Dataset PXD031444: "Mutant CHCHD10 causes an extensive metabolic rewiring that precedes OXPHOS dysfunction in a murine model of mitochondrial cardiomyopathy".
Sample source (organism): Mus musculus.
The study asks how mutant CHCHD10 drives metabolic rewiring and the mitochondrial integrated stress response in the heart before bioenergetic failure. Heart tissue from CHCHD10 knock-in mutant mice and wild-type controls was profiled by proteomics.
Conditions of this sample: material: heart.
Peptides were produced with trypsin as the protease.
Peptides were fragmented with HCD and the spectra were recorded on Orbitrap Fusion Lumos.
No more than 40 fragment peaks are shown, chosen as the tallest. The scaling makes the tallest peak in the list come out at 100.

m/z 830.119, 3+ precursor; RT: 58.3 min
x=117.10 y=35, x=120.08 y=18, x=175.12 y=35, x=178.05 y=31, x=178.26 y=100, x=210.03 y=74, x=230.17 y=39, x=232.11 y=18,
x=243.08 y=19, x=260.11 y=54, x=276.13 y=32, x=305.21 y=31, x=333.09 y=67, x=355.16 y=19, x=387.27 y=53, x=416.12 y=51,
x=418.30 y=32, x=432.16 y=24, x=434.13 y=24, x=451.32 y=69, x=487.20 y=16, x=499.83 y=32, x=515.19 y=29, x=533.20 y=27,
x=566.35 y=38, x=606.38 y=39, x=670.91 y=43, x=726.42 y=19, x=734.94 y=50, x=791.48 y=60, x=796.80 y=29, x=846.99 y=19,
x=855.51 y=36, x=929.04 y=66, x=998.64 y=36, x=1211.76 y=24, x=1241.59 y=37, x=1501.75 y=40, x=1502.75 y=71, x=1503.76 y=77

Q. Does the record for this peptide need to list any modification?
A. Yes, it is modified: carbamidomethylation on C2, a TMTpro tag on K14 and a TMTpro tag on K16.

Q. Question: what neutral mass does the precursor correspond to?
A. Take the m/z, subtract 1.00728, multiply what remains by 3, and you get 2487.335 Da.

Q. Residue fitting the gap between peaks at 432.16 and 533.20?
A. The interval measures 101.04 and matches threonine (T), residue mass 101.05.

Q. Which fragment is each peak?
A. 451.32 -> y1 +K[TMTpro] | 566.35 -> y2 +D | 998.64 -> y3 +K[TMTpro] | 499.83 -> y3^2 | 1211.76 -> y5 +NV | 606.38 -> y5^2 | 670.91 -> y6^2 +E | 734.94 -> y7^2 +Q | 791.48 -> y8^2 +L | 855.51 -> y9^2 +Q | 929.04 -> y10^2 +F | 260.11 -> b2 +VC[Carbamidomethyl] | 432.16 -> b4 +GD | 533.20 -> b5 +T | 726.42 -> y7-17^2 | 846.99 -> y9-17^2 | 515.19 -> b5-18 | 232.11 -> a2 | 276.13 -> FQ internal | 333.09 -> C[Carbamidomethyl]GD internal | 434.13 -> C[Carbamidomethyl]GDT internal | 120.08 -> F immonium | 305.21 -> tag ion

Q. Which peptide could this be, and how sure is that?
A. VC[Carbamidomethyl]GDTVFQLQENVK[TMTpro]DK[TMTpro] [firm]

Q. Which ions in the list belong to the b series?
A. b2, b4 and b5.